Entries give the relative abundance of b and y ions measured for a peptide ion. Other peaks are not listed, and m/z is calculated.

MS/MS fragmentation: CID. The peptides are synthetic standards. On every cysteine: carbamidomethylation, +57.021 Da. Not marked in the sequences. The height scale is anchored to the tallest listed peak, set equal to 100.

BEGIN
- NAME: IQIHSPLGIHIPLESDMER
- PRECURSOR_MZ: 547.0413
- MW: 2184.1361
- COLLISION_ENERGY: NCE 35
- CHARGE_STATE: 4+
|peak_mz|RelativeIntensity|label|
|:-:|:-:|:-:|
|175.12|5|y1|
|218.10|2|y3^2|
|242.15|10|b2|
|275.62|4|y4^2|
|290.17|3|b5^2|
|304.16|13|y2|
|319.13|24|y5^2|
|338.69|2|b6^2|
|355.23|2|b3|
|366.21|5|b10^3|
|383.66|2|y6^2|
|395.23|3|b7^2|
|403.91|16|b11^3|
|409.53|1|y10^3|
|423.75|5|b8^2|
|435.20|42|y3|
|436.26|25|b12^3|
|440.20|1|y7^2|
|447.23|2|y11^3|
|466.23|1|y12^3|
|488.72|98|y8^2|
|492.29|6|b4|
|503.93|1|y13^3|
|516.97|75|b14^3|
|536.28|21|y14^3|
|548.82|3|b10^2|
|550.23|2|y4|
|565.29|8|y15^3|
|579.32|12|b5|
|605.36|85|b11^2|
|610.98|3|y16^3|
|637.26|70|y5|
|653.89|17|b12^2|
|671.02|1|b18^3|
|676.38|3|b6|
|691.36|17|y18^3|
|698.85|10|y12^2|
|710.43|84|b13^2|
|755.39|3|y13^2|
|766.30|24|y6|
|774.95|100|b14^2|
|789.46|1|b7|
|803.92|11|y14^2|
|818.46|8|b15^2|
|846.48|2|b8|
|847.43|4|y15^2|
|875.98|10|b16^2|
|879.39|3|y7|
|941.50|2|b17^2|
|959.57|7|b9|
|976.44|14|y8|
|1006.02|1|b18^2|
|1096.63|1|b10|
|1209.71|1|b11|
END

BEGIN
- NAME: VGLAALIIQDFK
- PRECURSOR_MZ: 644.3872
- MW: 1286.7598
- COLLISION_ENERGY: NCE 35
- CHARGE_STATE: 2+
|peak_mz|RelativeIntensity|label|
|:-:|:-:|:-:|
|270.18|6|b3|
|294.18|17|y2|
|341.22|12|b4|
|382.22|1|y6^2|
|409.21|54|y3|
|412.26|25|b5|
|438.76|1|y7^2|
|474.28|1|y8^2|
|509.80|3|y9^2|
|525.34|77|b6|
|537.27|59|y4|
|566.34|20|y10^2|
|638.42|5|b7|
|650.35|38|y5|
|751.51|43|b8|
|763.43|100|y6|
|876.52|64|y7|
|879.57|35|b9|
|947.56|44|y8|
|994.59|16|b10|
|1018.59|24|y9|
|1131.68|2|y10|
|1141.66|18|b11|
|1188.70|3|y11|
END

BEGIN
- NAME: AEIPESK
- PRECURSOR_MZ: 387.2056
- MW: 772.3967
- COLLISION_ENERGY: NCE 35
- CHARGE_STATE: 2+
|peak_mz|RelativeIntensity|label|
|:-:|:-:|:-:|
|147.11|1|y1|
|201.09|59|b2|
|230.62|1|y4^2|
|234.14|9|y2|
|287.17|5|y5^2|
|314.17|37|b3|
|351.69|2|y6^2|
|363.19|1|y3|
|411.22|1|b4|
|460.24|100|y4|
|540.27|5|b5|
|573.32|99|y5|
|627.30|1|b6|
|702.37|2|y6|
END

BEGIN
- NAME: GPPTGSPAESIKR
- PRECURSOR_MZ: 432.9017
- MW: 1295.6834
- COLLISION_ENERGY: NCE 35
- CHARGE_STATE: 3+
|peak_mz|RelativeIntensity|label|
|:-:|:-:|:-:|
|155.08|6|b2|
|175.12|1|y1|
|252.13|1|b3|
|252.17|1|y4^2|
|303.21|1|y2|
|352.21|1|y6^2|
|353.18|1|b4|
|400.73|1|y7^2|
|410.20|1|b5|
|416.30|1|y3|
|444.25|1|y8^2|
|472.76|5|y9^2|
|497.24|1|b6|
|503.33|1|y4|
|523.29|7|y10^2|
|561.79|1|b12^2|
|571.81|100|y11^2|
|594.29|1|b7|
|620.34|1|y12^2|
|632.37|1|y5|
|665.33|1|b8|
|703.41|1|y6|
|794.37|1|b9|
|800.46|1|y7|
|887.49|1|y8|
|944.52|1|y9|
|994.48|1|b11|
|1045.56|1|y10|
END